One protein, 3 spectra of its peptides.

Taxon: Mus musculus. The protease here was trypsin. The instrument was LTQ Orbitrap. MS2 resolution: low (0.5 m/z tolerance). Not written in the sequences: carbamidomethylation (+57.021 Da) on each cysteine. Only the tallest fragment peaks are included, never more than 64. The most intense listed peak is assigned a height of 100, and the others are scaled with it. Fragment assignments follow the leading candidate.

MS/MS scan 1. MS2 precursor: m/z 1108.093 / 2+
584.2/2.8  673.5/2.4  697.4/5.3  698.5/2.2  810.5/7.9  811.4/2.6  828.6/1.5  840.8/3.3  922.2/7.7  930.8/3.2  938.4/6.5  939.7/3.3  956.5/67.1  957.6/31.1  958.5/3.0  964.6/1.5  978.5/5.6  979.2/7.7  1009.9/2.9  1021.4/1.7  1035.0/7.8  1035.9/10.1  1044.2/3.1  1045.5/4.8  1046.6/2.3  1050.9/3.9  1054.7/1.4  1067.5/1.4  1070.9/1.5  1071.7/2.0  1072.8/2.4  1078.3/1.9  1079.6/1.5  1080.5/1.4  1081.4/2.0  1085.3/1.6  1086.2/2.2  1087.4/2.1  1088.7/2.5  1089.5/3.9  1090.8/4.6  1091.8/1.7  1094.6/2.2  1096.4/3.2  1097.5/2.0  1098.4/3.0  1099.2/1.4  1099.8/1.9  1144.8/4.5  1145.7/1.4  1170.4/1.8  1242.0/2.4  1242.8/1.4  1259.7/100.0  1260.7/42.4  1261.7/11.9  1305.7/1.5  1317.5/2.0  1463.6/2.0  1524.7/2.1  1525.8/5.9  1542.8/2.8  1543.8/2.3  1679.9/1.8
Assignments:
673.5 → y5
956.5 → y8 +PGE
1050.9 → y18^2+
1045.5 → b9
1144.8 → b10 +V
1259.7 → b11 +D
1542.8 → b14 +PGE
1679.9 → b15 +H
1524.7 → b14-18
1525.8 → b14-17
957.6 → y8 13C
1046.6 → b9 13C
1145.7 → b10 13C
1260.7 → b11 13C
1543.8 → b14 13C
Ranked matches: {"DIVYIGLRDVDPGEHYIIK": "99%"}

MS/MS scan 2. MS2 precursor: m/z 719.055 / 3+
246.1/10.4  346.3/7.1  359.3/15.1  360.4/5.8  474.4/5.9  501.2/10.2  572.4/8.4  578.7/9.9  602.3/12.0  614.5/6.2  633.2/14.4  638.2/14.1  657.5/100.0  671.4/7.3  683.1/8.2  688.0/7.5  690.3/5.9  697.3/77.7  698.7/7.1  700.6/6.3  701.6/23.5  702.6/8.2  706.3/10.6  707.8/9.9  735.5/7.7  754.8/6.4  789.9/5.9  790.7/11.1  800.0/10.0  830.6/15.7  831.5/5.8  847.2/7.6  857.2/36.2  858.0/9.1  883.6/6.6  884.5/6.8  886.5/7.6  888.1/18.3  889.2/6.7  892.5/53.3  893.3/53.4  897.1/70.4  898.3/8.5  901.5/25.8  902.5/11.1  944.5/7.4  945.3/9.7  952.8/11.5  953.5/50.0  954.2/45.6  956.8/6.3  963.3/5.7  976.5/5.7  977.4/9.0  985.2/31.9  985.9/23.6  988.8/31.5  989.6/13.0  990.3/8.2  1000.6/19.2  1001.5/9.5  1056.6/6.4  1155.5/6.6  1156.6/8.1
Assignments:
346.3 → y3 +NGR
474.4 → y4 +K
602.3 → y5 +Q
701.6 → y6 +V
830.6 → y7 +E
901.5 → y8 +A
1000.6 → y9 +V
501.2 → y9^2+
1156.6 → y11 +GV
614.5 → y12^2+ +A
735.5 → y14^2+ +EL
800.0 → y15^2+ +E
857.2 → y16^2+ +N
892.5 → y17^2+ +A
956.8 → y18^2+ +K
638.2 → y18^3+
985.2 → y19^2+ +G
657.5 → y19^3+
690.3 → y20^3+ +V
1056.6 → b11
1155.5 → b12 +V
884.5 → y8-17
953.5 → b19-18^2+
578.7 → b12^2+ or y11^2+
702.6 → y6 13C
831.5 → y7 13C
902.5 → y8 13C
1001.5 → y9 13C
Ranked matches: {"SVGKANEELAGVVAEVQKNGR": "99%"}

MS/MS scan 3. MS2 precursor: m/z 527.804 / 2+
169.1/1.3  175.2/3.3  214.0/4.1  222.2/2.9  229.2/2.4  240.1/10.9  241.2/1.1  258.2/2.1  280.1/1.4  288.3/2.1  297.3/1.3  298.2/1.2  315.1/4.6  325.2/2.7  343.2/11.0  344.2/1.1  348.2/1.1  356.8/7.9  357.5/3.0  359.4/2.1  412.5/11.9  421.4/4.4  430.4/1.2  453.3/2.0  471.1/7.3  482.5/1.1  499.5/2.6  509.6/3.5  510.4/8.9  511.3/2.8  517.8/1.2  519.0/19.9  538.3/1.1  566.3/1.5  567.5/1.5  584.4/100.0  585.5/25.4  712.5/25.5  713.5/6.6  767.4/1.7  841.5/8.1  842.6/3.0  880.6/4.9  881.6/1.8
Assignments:
175.2 → y1 +R
288.3 → y2 +L
359.4 → y3 +A
584.4 → y6 +GPA
712.5 → y7 +K
356.8 → y7^2+
841.5 → y8 +E
421.4 → y8^2+
499.5 → y10^2+ +GV
214.0 → b3 +GGV
343.2 → b4 +E
880.6 → b10
325.2 → b4-18
315.1 → a4
412.5 → y8-18^2+ or y4-18
510.4 → b6-18 or y5-17
519.0 → prec-18^2+
585.5 → y6 13C
713.5 → y7 13C
842.6 → y8 13C
881.6 → b10 13C
Ranked matches: {"GGVEKGPAALR": "99%"}

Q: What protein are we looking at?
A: Arginase-1 (Arg1, Q61176).

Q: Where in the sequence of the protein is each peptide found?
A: GGVEKGPAALR (22-32), SVGKANEELAGVVAEVQKNGR (72-92), DIVYIGLRDVDPGEHYIIK (173-191).

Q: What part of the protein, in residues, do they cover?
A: 51 of 323 amino acid residues (16%).